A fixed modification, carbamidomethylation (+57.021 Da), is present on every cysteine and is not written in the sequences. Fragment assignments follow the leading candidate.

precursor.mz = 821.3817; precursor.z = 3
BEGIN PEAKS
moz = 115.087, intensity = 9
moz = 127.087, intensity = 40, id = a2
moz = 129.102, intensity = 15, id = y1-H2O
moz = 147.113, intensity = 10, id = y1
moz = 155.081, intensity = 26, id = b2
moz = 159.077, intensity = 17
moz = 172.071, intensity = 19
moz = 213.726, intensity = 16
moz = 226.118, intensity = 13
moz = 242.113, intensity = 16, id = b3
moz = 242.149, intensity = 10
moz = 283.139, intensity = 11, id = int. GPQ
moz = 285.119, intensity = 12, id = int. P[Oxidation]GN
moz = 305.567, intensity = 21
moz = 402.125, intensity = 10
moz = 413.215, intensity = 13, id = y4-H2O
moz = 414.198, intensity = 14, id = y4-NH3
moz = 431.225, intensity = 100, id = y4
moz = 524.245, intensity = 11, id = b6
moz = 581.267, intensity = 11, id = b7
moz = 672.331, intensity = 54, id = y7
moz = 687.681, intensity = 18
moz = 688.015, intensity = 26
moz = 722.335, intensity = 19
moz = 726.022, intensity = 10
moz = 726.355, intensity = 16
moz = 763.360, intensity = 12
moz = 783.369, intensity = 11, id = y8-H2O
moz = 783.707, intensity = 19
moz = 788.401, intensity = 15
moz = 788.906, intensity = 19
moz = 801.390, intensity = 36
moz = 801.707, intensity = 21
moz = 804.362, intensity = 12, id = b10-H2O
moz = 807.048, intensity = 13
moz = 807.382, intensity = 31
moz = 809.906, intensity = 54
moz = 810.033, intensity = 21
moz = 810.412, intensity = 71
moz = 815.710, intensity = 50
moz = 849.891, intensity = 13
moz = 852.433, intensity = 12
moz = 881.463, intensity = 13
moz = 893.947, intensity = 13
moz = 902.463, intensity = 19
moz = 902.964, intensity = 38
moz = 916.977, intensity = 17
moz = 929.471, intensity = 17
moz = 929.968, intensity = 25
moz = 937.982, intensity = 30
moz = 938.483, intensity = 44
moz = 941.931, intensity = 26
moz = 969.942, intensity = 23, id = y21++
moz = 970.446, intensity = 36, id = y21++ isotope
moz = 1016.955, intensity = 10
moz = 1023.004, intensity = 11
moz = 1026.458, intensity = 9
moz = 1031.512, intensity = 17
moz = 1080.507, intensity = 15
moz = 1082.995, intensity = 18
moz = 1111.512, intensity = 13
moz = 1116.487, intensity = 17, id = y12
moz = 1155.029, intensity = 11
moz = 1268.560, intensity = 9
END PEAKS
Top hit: GPSGPQGPSGP[Oxidation]P[Oxidation]GP[Oxidation]KGNSGEP[Oxidation]GAP[Oxidation]GNK 30% or another sequence or form 70%

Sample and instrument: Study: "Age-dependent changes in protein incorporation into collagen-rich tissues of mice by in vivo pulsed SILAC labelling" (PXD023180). Sample origin: Mus musculus. Conditions of this sample: treatment: pulsed SILAC heavy lysine diet. The sample was digested using trypsin. Fragment ions were generated by HCD.